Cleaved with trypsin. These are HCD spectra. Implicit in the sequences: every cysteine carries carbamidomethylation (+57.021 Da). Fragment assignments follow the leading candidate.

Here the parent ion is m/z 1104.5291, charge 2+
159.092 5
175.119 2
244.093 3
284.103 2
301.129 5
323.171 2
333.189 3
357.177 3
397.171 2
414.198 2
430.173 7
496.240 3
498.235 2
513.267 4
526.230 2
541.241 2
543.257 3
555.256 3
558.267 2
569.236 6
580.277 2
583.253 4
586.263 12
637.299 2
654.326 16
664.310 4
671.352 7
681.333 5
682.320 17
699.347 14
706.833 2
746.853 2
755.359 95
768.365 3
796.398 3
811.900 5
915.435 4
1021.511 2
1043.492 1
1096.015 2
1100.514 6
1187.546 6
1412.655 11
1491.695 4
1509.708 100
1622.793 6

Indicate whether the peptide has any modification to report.
None to report.

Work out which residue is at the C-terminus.
Arginine, symbol R.

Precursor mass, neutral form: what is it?
The expression (m/z − 1.00728) × 2 evaluates to 2207.044 Da.

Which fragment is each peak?
| m/z | ion |
|---|---|
| 175.119 | y1 +R |
| 333.189 | y3 +GT |
| 681.333 | y6 +GQY |
| 768.365 | y7 +S |
| 915.435 | y8 +F |
| 1043.492 | y9 +Q |
| 1100.514 | y10 +G |
| 1187.546 | y11 +S |
| 1412.655 | y13 +PQ |
| 706.833 | y13²⁺ |
| 1509.708 | y14 +P |
| 755.359 | y14²⁺ |
| 1622.793 | y15 +L |
| 811.900 | y15²⁺ |
| 586.263 | b5 |
| 699.347 | b6 +L |
| 796.398 | b7 +P |
| 1021.511 | b9 +PQ |
| 664.310 | y6-NH3 |
| 1491.695 | y14-H2O |
| 746.853 | y14-NH3²⁺ |
| 569.236 | b5-NH3 |
| 682.320 | b6-NH3 |
| 558.267 | a5 |
| 671.352 | a6 |
| 1096.015 | p-NH3²⁺ |
| 244.093 | int. NE |
| 301.129 | int. WN |
| 323.171 | int. PPQ |
| 357.177 | int. NEL |
| 430.173 | int. WNE |
| 498.235 | int. PQSGQ |
| 543.257 | int. WNEL |
| 159.092 | imm W |

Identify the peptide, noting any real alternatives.
GVWNELPPQSGQFSGQYGTR
Reliability: almost certain

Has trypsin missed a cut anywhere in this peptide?
There are none.

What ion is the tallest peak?
The identity of the m/z 1509.708 peak is y14: the last 14 residues (PPQSGQFSGQYGTR), charge 1+.